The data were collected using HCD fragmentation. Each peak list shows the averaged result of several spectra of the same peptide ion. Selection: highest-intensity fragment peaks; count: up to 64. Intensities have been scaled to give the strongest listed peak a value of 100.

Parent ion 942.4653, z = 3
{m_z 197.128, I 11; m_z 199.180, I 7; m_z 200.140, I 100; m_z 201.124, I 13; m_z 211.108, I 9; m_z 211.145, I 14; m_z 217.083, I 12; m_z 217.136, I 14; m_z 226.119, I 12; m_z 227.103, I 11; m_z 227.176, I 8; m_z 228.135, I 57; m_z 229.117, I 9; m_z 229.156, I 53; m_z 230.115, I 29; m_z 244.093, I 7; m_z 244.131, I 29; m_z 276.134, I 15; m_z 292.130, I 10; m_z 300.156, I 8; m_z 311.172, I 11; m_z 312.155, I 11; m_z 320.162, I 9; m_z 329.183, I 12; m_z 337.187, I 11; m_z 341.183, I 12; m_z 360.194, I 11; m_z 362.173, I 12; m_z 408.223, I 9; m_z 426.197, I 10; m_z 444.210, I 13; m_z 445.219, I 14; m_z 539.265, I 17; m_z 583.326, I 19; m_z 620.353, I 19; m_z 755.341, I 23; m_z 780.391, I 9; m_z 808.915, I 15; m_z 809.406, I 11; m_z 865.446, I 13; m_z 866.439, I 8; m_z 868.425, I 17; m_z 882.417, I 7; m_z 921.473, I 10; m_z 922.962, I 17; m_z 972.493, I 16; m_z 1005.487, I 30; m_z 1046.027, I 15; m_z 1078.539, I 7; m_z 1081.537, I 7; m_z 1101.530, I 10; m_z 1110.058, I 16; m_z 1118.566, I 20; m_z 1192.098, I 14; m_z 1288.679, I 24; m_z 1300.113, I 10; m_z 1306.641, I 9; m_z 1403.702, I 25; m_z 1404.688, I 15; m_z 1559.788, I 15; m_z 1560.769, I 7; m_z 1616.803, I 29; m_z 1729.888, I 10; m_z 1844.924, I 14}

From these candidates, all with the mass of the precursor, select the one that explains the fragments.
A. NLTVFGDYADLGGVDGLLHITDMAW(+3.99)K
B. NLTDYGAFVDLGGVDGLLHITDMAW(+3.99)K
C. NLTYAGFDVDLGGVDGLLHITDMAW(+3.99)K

Best fit: B
Counting the matched b and y ions gives 19 for A, 25 for B and 21 for C.

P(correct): 0.99
Peak identities: 337.187 (y2), 408.223 (y3), 539.265 (y4), 755.341 (y6), 868.425 (y7), 1005.487 (y8), 1118.566 (y9), 1288.679 (y11), 1403.702 (y12), 1559.788 (y14), 780.391 (y14^2), 1616.803 (y15), 808.915 (y15^2), 1729.888 (y16), 865.446 (y16^2), 1844.924 (y17), 922.962 (y17^2), 972.493 (y18^2), 1046.027 (y19^2), 1081.537 (y20^2), 1110.058 (y21^2), 228.135 (b2), 329.183 (b3), 444.210 (b4), 882.417 (b8), 320.162 (y2-17), 1101.530 (y9-17), 211.108 (b2-17), 311.172 (b3-18), 312.155 (b3-17), 426.197 (b4-18), 1404.688 (b14-18), 200.140 (a2), 199.180 (LL-28 internal), 201.124 (DL-28 internal), 217.083 (TD internal), 227.176 (LL internal), 229.117 (DL internal), 276.134 (GAF internal), 292.130 (YGA internal), 362.173 (FVD internal), 809.406 (y15^2 M+1), 1560.769 (y14 M+1)